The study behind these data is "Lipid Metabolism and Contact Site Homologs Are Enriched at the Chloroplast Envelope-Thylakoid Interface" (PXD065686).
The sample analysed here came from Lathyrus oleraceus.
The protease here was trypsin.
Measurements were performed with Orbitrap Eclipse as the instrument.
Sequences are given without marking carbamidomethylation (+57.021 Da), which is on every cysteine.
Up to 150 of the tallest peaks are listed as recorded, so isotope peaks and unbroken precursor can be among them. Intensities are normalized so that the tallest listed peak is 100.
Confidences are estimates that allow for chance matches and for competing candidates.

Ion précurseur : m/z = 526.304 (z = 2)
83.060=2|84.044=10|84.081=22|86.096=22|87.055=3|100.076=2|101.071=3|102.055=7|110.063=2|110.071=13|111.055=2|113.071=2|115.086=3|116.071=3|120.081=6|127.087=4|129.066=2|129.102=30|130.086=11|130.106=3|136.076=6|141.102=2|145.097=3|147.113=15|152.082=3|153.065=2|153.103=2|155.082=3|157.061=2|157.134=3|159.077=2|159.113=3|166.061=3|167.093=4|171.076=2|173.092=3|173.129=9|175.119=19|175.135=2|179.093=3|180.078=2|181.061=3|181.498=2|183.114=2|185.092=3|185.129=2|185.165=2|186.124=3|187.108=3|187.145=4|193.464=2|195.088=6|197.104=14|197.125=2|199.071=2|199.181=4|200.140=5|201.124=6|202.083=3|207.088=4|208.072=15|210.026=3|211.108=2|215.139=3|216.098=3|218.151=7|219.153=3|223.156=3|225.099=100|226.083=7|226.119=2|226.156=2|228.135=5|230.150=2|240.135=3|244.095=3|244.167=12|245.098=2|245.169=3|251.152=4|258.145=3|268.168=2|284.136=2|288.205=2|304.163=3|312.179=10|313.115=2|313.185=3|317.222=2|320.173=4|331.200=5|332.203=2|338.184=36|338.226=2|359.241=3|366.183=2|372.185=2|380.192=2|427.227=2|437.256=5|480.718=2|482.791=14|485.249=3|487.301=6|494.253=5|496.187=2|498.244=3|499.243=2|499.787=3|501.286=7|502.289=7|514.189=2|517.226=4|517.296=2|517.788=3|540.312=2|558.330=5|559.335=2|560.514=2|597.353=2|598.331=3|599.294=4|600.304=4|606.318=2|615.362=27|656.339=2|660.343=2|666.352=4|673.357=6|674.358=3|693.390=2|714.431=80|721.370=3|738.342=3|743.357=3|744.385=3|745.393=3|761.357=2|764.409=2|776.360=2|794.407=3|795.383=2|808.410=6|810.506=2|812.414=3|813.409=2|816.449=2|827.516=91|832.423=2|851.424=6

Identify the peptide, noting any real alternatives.
SHIVQQAIR
Reliability: 0.99

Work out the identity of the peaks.
225.099 [b2+]; 827.516 [y7+]; 714.431 [y6+]; 338.184 [b3+]; 615.362 [y5+]; 86.096 [immonium L/I]; 175.119 [y1+]; 482.791 [y8++]; 197.104 [a2+]; 110.071 [immonium H]; 84.044 [immonium Q-NH3]; 487.301 [y4+]; 200.140 [internal VQ-CO]; 437.256 [b4+]; 228.135 [internal VQ]; 320.173 [b3-H2O+]; 207.088 [b2-H2O+]; 251.152 [internal HI]; 359.241 [y3+]; 101.071 [immonium Q]; 598.331 [y5-NH3+]; 157.134 [internal AI-CO]; 223.156 [internal HI-CO]; 288.205 [y2+]; 185.129 [internal AI]; 764.409 [b7+]

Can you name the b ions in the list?
b2, b3, b4 and b7.

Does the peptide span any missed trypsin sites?
Zero missed sites.